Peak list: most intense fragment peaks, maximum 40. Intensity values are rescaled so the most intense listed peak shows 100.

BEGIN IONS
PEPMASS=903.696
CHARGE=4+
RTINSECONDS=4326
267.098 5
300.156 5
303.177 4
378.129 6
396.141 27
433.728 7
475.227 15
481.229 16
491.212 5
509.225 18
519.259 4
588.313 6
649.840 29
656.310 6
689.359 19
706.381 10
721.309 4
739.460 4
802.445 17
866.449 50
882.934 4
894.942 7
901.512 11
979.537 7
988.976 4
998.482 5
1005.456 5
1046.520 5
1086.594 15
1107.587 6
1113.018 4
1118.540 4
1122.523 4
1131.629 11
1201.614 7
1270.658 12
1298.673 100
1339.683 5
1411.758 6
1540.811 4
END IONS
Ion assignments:
- y2, 303.177
- y4, 519.259
- y5, 656.310
- y7, 866.449
- y7(2+), 433.728
- y8, 979.537
- y9, 1107.587
- y10, 1270.658
- b3, 300.156
- b11, 1131.629
- b16(2+), 882.934
- b18-18(2+), 988.976
- b20-18(2+), 1113.018
Sequences that fit:
1) GIELAVRPHSAPEYEDETM[Oxidation]TVYQIPIHSEQR (90%)
Calculated mass: 3610.7362 Da
Matched intensity: 26%
Backbone bonds with an ion: 10 of 30
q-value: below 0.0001
Protein: Zinc phosphodiesterase ELAC protein 2 (ELAC2, Q9BQ52)
Species: Homo sapiens
Neutral mass: 3610.755 Da
Order not shown by the fragments: G1-E3, L4-A11, P12-D16, E17-V21, P25-I26, S28-E29, Q30-R31

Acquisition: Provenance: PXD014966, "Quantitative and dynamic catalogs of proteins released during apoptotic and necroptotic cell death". Species sampled: Homo sapiens. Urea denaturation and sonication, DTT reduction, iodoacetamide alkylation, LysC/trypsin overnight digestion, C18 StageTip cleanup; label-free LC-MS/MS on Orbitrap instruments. Conditions of this sample: time: 7 h; method: label-free. Digestion protease: trypsin. Fragmentation method: HCD.